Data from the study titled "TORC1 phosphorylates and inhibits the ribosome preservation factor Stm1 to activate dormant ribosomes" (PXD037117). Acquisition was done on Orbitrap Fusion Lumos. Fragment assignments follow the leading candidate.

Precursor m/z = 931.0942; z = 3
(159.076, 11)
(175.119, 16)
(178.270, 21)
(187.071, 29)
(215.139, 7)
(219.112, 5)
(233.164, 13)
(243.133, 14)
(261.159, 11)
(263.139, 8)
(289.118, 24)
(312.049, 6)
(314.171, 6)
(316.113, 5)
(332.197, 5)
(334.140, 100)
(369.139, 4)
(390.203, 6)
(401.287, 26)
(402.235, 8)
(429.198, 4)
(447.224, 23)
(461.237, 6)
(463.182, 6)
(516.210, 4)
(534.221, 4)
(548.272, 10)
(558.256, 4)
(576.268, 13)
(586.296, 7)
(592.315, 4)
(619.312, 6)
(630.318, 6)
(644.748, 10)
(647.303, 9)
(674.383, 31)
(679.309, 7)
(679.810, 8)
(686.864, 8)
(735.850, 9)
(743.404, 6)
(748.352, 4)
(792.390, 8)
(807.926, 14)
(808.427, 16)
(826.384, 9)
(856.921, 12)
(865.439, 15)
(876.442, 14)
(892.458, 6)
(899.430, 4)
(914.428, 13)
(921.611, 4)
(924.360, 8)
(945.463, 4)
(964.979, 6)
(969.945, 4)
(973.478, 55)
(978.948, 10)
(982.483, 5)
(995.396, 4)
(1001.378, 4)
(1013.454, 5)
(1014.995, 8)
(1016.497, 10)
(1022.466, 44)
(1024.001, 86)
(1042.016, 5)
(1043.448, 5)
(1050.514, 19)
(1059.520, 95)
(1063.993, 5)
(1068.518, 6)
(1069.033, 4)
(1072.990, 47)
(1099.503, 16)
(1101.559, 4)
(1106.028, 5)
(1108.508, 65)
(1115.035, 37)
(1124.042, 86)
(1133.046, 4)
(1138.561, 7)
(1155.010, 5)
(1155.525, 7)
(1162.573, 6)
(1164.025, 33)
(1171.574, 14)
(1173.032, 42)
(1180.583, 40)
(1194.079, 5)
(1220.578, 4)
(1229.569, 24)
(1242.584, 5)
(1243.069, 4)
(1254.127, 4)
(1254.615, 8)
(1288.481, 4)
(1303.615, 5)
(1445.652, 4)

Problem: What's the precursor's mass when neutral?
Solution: 2790.261 Da = 3 × (m/z − 1.00728).

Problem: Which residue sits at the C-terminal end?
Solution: Arginine, symbol R.

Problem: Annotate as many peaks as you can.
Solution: y1 (175.119), y3 (401.287), y6 (674.383), y8 (876.442), y9 (1043.448), y12(2+) (679.309), y13(2+) (735.850), y14(2+) (792.390), y15(2+) (856.921), y16(2+) (914.428), y17(2+) (978.948), y18(2+) (1022.466), y19(2+) (1072.990), y20(2+) (1108.508), y21(2+) (1173.032), y22(2+) (1229.569), b2 (187.071), b3 (334.140), b4 (447.224), b5 (576.268), b6 (647.303), b7 (748.352), y9-98 (945.463), y10-98 (1016.497), y12-98(2+) (630.318), y13-98(2+) (686.864), y14-98(2+) (743.404), y15-98(2+) (807.926), y16-98(2+) (865.439), y17-18(2+) (969.945), y18-98(2+) (973.478), y18-18(2+) (1013.454), y19-98(2+) (1024.001), y19-18(2+) (1063.993), y20-98(2+) (1059.520), y20-18(2+) (1099.503), y21-98(2+) (1124.042), y21-18(2+) (1164.025), y22-98(2+) (1180.583), y23-98(2+) (1254.127), b5-18 (558.256), a2 (159.076), a5 (548.272), a6 (619.312), int(LE-28) (215.139), int(AF) (219.112), int(FL-28) (233.164), int(LE) (243.133), int(FL) (261.159), int(LEA) (314.171), int(AFL) (332.197), int(FLE) (390.203), int(AFLE) (461.237), y12(2+) isotope (679.810), y15-98(2+) isotope (808.427), y23-98(2+) isotope (1254.615)

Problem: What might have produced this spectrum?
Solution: DAFLEATSEDEIISRAS[Phospho]SDASDLLR
Chance of being right: 90%

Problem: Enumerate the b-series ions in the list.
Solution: b2, b3, b4, b5, b6 and b7.

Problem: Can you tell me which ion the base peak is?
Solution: m/z 334.140 = b3; the first 3 residues (DAF), charge 1+.

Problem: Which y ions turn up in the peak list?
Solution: y1, y3, y6, y8, y9, y12, y13, y14, y15, y16, y17, y18, y19, y20, y21 and y22.

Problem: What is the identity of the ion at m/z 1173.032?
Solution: The peak at m/z 1173.032 belongs to y21(2+), i.e. the last 21 residues (EATSEDEIISRASSDASDLLR), charge 2+.